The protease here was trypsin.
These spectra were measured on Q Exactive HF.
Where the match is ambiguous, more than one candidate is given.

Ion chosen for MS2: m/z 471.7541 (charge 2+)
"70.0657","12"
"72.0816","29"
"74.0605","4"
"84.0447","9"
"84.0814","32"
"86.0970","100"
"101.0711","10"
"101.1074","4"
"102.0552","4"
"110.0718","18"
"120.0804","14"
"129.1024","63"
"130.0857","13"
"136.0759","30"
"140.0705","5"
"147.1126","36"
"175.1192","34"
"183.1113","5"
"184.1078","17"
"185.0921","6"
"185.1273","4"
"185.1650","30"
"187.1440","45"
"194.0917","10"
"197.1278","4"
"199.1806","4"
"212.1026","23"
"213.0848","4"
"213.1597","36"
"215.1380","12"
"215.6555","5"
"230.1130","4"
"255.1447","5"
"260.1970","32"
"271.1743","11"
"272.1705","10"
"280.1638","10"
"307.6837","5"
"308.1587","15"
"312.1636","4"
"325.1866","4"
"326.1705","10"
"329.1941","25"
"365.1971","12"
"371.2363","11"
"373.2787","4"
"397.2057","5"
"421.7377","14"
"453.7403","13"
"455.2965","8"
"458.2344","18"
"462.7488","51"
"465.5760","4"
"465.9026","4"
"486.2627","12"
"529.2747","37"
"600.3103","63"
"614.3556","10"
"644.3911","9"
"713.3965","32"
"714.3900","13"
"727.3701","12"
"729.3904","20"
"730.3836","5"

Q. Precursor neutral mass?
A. The value is 941.494 Da, the product of (m/z − 1.00728) and 2.

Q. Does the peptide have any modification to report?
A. No.

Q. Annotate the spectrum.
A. 175.1192: y1 +R | 272.1705: y2 +P | 329.1941: y3 +G | 458.2344: y4 +E | 529.2747: y5 +A | 600.3103: y6 +A | 713.3965: y7 +L | 230.1130: b2 +QT | 255.1447: y2-NH3 | 312.1636: y3-NH3 | 212.1026: b2-H2O | 213.0848: b2-NH3 | 325.1866: b3-H2O | 326.1705: b3-NH3 | 397.2057: b4-NH3 | 101.0711: a1 | 462.7488: parent-H2O(2+) | 185.1273: internal-LA | 187.1440: internal-TL-CO | 197.1278: internal-TL-H2O | 215.1380: internal-TL | 70.0657: immonium P | 74.0605: immonium T | 84.0447: immonium E-H2O | 86.0970: immonium L/I | 102.0552: immonium E

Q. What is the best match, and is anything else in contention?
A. QTLAAEGPR
Confidence in the match: 0.95
Alternative assignments: none

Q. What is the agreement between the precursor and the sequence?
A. Error in ppm: +0.6 (calculated m/z 471.7538).